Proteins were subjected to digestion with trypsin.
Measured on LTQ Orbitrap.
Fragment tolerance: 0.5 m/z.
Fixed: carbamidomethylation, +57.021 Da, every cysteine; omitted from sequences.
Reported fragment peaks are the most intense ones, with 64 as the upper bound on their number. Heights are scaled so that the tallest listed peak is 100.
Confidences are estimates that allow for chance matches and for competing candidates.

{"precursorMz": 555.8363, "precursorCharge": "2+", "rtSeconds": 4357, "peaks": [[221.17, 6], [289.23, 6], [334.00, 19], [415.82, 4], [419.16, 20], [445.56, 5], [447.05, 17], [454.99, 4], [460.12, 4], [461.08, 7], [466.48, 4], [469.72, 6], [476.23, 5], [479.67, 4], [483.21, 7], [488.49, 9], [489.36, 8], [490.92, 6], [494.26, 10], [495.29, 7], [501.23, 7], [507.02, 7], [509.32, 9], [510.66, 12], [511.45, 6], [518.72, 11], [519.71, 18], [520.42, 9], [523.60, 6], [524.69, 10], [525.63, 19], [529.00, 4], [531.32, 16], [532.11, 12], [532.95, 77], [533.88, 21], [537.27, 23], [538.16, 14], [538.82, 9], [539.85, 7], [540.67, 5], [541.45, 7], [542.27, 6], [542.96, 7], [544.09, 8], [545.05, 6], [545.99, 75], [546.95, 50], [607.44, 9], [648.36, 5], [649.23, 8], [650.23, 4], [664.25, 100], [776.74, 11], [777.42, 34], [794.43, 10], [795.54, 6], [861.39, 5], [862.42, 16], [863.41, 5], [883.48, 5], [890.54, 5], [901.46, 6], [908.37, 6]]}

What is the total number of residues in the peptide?
The peptide is 11 residues long.

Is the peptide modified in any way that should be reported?
Yes. To be listed: a heavy SILAC label on K11.

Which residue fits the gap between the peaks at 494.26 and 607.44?
The match is leucine or isoleucine (L/I): gap 113.18, residue mass 113.08.

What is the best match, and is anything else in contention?
YGLIGLNGIGK[+6.0201]
Match probability: 99%

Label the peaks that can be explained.
- 494.26: y5
- 607.44: y6 +L
- 664.25: y7 +G
- 777.42: y8 +I
- 890.54: y9 +L
- 221.17: b2 +YG
- 334.00: b3 +L
- 447.05: b4 +I
- 901.46: b9
- 883.48: b9-18
- 419.16: a4

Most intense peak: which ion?
m/z 664.25 is y7: the last 7 residues (GLNGIGK), charge 1+.

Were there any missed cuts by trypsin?
None.

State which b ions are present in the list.
b2, b3, b4 and b9.